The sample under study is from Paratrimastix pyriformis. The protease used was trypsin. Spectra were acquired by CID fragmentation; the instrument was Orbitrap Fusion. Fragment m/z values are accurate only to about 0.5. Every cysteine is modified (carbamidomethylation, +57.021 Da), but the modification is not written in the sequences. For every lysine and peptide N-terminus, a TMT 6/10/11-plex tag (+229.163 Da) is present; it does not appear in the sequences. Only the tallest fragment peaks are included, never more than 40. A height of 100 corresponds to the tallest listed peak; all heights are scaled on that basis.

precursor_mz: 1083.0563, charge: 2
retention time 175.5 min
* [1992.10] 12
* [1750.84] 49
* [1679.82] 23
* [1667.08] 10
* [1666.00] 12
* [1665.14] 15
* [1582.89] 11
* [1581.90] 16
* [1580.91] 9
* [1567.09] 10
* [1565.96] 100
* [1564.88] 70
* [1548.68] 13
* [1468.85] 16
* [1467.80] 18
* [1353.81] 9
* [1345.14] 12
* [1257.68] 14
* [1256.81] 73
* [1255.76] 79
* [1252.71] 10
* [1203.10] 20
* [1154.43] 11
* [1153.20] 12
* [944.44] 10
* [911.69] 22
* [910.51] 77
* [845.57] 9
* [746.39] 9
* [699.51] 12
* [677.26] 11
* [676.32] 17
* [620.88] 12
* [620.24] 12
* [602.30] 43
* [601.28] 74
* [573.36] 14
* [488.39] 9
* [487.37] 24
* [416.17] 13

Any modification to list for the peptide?
Negative.

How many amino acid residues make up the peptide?
The peptide has 15 residues.

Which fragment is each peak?
699.51 [y5] | 1255.76 [y9] | 1467.80 [y11 +PD] | 1564.88 [y12 +P] | 416.17 [b1 +W] | 487.37 [b2 +A] | 601.28 [b3 +N] | 910.51 [b6 +PPD] | 1353.81 [b9 +WQE] | 573.36 [a3] | 488.39 [b2 iso1] | 911.69 [b6 iso1] | 1256.81 [y9 iso1] | 1468.85 [y11 iso1]

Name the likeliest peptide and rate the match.
1. WANPPDWQEILTYFR (99%)

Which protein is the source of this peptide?
ATP-binding cassette sub-family E member 1 (PAPYR_11696, A0ABQ8U5P2), residues 151 to 165.

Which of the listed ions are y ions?
y5, y9, y11 and y12.

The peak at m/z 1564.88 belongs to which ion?
m/z 1564.88 = y12; the last 12 residues (PPDWQEILTYFR), charge 1+.

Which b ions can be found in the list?
b1, b2, b3, b6 and b9.